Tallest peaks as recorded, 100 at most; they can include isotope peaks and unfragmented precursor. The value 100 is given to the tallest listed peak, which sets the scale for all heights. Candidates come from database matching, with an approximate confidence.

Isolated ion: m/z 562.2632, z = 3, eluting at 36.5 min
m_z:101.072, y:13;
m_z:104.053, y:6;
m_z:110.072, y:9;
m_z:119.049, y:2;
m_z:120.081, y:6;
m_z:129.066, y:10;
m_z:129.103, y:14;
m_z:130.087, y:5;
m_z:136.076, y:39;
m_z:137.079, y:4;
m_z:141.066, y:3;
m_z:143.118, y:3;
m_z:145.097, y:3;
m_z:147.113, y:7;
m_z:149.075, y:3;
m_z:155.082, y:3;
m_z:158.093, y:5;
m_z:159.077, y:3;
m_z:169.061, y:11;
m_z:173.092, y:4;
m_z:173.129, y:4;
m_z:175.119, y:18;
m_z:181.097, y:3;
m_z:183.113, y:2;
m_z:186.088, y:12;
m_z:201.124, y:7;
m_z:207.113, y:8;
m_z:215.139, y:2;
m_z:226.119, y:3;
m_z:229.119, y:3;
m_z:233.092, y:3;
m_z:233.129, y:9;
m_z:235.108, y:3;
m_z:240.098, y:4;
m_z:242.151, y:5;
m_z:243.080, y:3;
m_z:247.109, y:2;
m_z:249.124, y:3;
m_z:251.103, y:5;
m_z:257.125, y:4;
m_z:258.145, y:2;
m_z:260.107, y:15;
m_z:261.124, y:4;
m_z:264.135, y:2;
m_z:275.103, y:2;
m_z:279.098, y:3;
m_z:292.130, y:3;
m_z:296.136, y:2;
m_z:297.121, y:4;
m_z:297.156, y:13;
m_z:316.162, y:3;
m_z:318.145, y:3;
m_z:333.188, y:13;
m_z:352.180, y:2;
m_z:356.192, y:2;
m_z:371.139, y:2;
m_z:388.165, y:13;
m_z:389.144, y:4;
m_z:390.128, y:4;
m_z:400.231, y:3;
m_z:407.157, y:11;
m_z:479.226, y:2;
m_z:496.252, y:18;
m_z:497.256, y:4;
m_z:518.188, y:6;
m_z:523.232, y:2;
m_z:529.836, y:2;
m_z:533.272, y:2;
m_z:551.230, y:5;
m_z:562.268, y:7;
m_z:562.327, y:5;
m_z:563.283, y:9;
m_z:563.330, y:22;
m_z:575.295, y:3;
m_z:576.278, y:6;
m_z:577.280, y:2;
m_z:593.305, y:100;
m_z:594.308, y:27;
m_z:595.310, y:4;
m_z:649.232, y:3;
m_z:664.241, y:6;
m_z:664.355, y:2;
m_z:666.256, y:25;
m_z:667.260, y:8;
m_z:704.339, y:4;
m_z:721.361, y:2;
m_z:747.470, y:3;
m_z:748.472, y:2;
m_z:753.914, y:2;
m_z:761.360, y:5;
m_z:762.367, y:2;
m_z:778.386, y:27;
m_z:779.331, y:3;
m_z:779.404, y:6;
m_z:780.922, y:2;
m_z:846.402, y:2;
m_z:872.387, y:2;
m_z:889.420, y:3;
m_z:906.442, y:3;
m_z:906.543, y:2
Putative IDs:
  MQQYDLQGQPYGTR (prob. 0.99)
Mods: none
Molecular formula: C72H109N21O24S
Precursor mass error: +0.2 ppm
Cleavages seen: 11 of 13
From protein: BOS complex subunit NCLN (NCLN, Q969V3)
Position in protein: 51-64
Fragment annotation: [(101.072, "imm(Q)"), (104.053, "imm(M)"), (136.076, "imm(Y)"), (137.079, "imm(Y)+i"), (141.066, "GT-H2O internal"), (158.093, "y1-NH3"), (159.077, "GT internal"), (175.119, "y1"), (186.088, "QG internal"), (201.124, "DL-CO internal"), (226.119, "QP internal"), (229.119, "DL internal"), (233.129, "PY-CO internal"), (242.151, "LQ internal"), (243.080, "b2-NH3"), (251.103, "YD-CO internal"), (257.125, "QQ internal"), (260.107, "b2"), (261.124, "PY internal"), (264.135, "QY-CO internal"), (279.098, "YD internal"), (292.130, "QY internal"), (297.156, "y5(2+)"), (316.162, "y3-NH3"), (318.145, "PYG internal"), (333.188, "y3"), (352.180, "y6-H2O(2+)"), (371.139, "b3-NH3"), (388.165, "b3"), (407.157, "QYD internal"), (479.226, "y4-NH3"), (496.252, "y4"), (497.256, "y4+i"), (523.232, "a4"), (551.230, "b4"), (562.268, "prec(3+)"), (575.295, "y5-H2O"), (576.278, "y5-NH3"), (577.280, "y5-NH3+i"), (593.305, "y5"), (594.308, "y5+i"), (595.310, "y5+2i"), (649.232, "b5-NH3"), (666.256, "b5"), (667.260, "b5+i"), (704.339, "y6-NH3"), (721.361, "y6"), (761.360, "y7-NH3"), (762.367, "y7-NH3+i"), (778.386, "y7"), (889.420, "y8-NH3"), (906.442, "y8")]

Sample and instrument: The sample: material: SDS-PAGE gel band of immunoprecipitate; treatment: immunoprecipitation with monoclonal antibody; extract: antibody pull-down, in-gel digest. Digestion of the proteins employed trypsin. The peptide ions were fragmented by HCD.